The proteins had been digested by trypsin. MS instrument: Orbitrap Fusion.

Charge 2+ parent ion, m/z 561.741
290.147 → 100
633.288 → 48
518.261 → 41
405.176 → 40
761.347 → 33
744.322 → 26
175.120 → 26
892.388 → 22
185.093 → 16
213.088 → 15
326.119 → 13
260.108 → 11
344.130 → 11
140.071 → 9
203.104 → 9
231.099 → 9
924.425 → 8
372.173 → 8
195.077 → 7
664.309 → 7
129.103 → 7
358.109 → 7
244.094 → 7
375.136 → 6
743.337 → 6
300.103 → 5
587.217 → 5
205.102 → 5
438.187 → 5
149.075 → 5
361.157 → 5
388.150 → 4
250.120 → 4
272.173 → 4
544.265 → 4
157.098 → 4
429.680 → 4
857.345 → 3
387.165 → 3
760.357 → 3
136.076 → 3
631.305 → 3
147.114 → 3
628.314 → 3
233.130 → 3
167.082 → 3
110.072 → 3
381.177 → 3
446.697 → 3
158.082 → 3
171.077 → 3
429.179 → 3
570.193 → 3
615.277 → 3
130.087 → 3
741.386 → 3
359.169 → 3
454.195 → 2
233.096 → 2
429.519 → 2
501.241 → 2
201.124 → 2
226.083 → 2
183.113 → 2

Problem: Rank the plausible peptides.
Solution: ETMQDLN(deam)DR
Reliability: 0.99

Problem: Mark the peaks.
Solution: y1 at 175.120 | a2 at 203.104 | internal TM-CO at 205.102 | b2-H2O at 213.088 | b2 at 231.099 | internal TM at 233.096 | internal QD at 244.094 | internal MQ at 260.108 | y2 at 290.147 | b3-H2O at 344.130 | internal TMQ at 361.157 | y6-H2O 2+ at 372.173 | internal MQD at 375.136 | y6 2+ at 381.177 | y3-H2O at 387.165 | y3-NH3 at 388.150 | y3 at 405.176 | y7-NH3 2+ at 438.187 | y7 2+ at 446.697 | y4 at 518.261 | b5-H2O at 587.217 | y5-H2O at 615.277 | y5 at 633.288 | y6-H2O at 743.337 | y6-NH3 at 744.322 | y6 at 761.347 | y7 at 892.388

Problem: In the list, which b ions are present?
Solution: b2.

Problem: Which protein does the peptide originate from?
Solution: Keratin 18 (KRT18, A0A5G2RBD3), residues 75 to 83.

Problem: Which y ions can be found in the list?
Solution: y1, y2, y3, y4, y5, y6 and y7.